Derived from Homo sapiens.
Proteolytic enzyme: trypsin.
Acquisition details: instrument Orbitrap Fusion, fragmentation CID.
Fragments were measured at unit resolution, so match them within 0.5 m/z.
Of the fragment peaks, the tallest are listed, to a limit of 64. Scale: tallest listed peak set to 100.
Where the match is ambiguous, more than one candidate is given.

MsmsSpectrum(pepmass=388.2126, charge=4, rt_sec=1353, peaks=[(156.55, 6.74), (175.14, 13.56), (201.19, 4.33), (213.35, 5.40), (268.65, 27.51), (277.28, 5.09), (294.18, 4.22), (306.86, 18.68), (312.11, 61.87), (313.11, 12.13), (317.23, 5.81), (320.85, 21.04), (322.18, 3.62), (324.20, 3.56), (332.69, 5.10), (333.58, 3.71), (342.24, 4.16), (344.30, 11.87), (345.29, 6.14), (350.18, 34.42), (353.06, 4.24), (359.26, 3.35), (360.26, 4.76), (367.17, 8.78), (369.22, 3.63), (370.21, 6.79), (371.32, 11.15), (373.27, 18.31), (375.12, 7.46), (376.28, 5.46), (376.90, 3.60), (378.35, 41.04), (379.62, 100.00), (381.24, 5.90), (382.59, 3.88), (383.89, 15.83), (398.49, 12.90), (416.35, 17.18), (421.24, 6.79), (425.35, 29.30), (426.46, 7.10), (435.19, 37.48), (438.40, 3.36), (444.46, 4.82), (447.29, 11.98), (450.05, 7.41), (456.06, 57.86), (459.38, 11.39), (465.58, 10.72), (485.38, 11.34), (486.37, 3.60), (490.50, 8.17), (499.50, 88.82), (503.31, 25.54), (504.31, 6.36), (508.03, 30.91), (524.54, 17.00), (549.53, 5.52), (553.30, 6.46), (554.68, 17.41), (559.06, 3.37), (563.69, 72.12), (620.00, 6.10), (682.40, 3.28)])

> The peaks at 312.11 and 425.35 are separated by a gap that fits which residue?
For a gap of 113.24, the match is leucine or isoleucine (L/I), with residue mass 113.08.

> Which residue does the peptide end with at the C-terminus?
R (arginine).

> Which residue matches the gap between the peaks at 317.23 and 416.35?
With a residue mass of 99.07, valine (V) matches the gap of 99.12.

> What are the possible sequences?
(tmt)-SVSHDLEQLHR
Chance of being right: 99%

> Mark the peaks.
y1: 175.14
y2: 312.11
b1: 317.23
b4++: 320.85
y8+++: 350.18
b5++: 378.35
parent-H2O++++: 383.89
y6++: 398.49
b2: 416.35
y3: 425.35
y3 M+1: 426.46
b6++: 435.19
y7++: 456.06
b10+++: 459.38
b3-H2O: 485.38
b3-H2O M+1: 486.37
b7-H2O++: 490.50
b7++: 499.50
b3: 503.31
b3 M+1: 504.31
y8++: 524.54
y4: 553.30
b8++: 563.69
b9++: 620.00
y5: 682.40

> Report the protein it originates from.
TAF6-like RNA polymerase II p300/CBP-associated factor-associated factor 65 kDa subunit 6L (TAF6L, Q9Y6J9), residues 205 to 215.

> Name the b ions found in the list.
b1, b2, b3, b4, b5, b6, b7, b8, b9 and b10.

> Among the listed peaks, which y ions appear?
y1, y2, y3, y4, y5, y6, y7 and y8.

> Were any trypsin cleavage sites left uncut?
None present.